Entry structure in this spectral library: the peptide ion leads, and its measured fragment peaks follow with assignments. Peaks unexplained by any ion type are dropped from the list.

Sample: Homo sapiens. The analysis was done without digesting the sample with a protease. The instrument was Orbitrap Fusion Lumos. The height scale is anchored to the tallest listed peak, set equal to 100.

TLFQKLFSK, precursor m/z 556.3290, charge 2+
120.081	6	imm F
129.102	5	y1-H2O
130.086	2	y1-NH3
147.113	3	y1
187.144	36	a2
215.139	13	b2
234.145	3	y2
276.134	3	int FQ
381.213	3	y3
494.295	4	y4
517.310	2	int LFQK
622.391	10	y5
731.444	5	b6
733.421	2	y6-NH3
750.448	13	y6
878.509	5	b7
897.518	92	y7
965.549	2	b8
1010.601	13	y8
1111.649	100	parent
Confidence: very strong

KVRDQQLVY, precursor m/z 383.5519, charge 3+
101.071	4	imm Q
136.076	47	imm Y
182.081	47	y1
305.668	3	b5-NH3++
369.205	5	b6-H2O++
499.297	5	b4
610.329	3	b5-NH3
627.355	23	b5
727.421	20	a6
738.390	58	b6-NH3
755.414	71	b6
840.504	100	a7
851.471	19	b7-NH3
868.497	45	b7
Confidence: very strong

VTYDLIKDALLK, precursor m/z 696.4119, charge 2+
130.086	2	y1-NH3
136.075	2	imm Y
147.112	4	y1
173.128	2	a2
201.123	4	b2
260.196	1	y2
346.176	2	b3-H2O
380.146	2	int TYD
444.316	3	y4
479.212	4	b4
514.821	2	y9++
541.333	3	y5-H2O
559.344	2	y5
687.437	7	y6
800.524	5	y7
913.605	6	y8
1028.630	11	y9
1132.618	6	b10
1173.677	2	y10-H2O
1191.698	35	y10
1245.715	3	b11
1292.748	23	y11
1391.812	100	parent
Confidence: very strong

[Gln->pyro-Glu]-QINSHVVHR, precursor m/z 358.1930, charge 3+
110.071	27	imm H
175.119	34	y1
197.128	98	a2
209.139	9	int HV-CO
225.098	25	int SH
237.134	9	int HV
295.150	5	y2-NH3
312.178	23	y2
324.168	7	int SHV
339.140	10	int NSH
367.705	18	y6++
411.245	76	y3
424.726	16	y7++
493.286	5	y4-NH3
510.313	100	y4
647.374	82	y5
831.418	37	y7-NH3
Confidence: very strong